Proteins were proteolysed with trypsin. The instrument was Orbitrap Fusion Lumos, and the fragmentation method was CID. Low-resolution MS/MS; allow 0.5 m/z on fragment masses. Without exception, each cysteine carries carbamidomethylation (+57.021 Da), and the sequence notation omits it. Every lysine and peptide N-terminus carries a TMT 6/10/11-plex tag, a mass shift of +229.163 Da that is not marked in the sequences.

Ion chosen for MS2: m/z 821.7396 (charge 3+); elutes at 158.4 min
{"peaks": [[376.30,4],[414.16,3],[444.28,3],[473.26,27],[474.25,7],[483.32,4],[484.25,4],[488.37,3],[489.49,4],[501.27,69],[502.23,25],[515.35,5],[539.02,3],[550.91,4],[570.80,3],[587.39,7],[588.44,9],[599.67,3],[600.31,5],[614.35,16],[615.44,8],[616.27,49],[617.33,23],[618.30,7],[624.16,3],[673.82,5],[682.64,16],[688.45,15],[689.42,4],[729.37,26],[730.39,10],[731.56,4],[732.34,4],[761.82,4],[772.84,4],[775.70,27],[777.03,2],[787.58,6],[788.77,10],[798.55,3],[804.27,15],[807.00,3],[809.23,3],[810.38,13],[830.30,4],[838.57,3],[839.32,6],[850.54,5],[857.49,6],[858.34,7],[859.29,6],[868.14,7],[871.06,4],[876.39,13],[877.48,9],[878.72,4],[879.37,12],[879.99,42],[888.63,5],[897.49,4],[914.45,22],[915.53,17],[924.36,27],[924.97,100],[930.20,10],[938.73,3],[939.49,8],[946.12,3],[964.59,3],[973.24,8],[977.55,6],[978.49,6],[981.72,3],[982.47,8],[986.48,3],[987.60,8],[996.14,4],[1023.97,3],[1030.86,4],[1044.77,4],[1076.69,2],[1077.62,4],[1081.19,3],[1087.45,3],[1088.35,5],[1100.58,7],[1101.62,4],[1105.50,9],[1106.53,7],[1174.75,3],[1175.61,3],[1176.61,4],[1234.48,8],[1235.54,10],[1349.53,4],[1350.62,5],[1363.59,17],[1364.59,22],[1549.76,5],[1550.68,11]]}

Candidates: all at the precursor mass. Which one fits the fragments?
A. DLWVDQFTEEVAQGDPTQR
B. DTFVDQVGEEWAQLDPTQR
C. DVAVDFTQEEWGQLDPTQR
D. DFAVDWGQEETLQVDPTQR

Option: C; peptide: DVAVDFTQEEWGQLDPTQR. Matched b and y ion counts: 10 for A, 6 for B, 18 for C and 4 for D.

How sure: 0.99
Ions assigned: 444.28 b(2); 501.27 y(4); 502.23 y(4)+i; 515.35 b(3); 550.91 y(9)²⁺; 614.35 b(4); 616.27 y(5); 617.33 y(5)+i; 682.64 b(10)²⁺; 729.37 y(6) or b(5); 775.70 b(11)²⁺; 804.27 b(12)²⁺; 857.49 y(7); 876.39 b(6); 877.48 b(6)+i; 914.45 y(8); 924.36 b(14)²⁺; 977.55 b(7); 1100.58 y(9); 1101.62 y(9)+i; 1105.50 b(8); 1106.53 b(8)+i; 1363.59 b(10); 1549.76 b(11)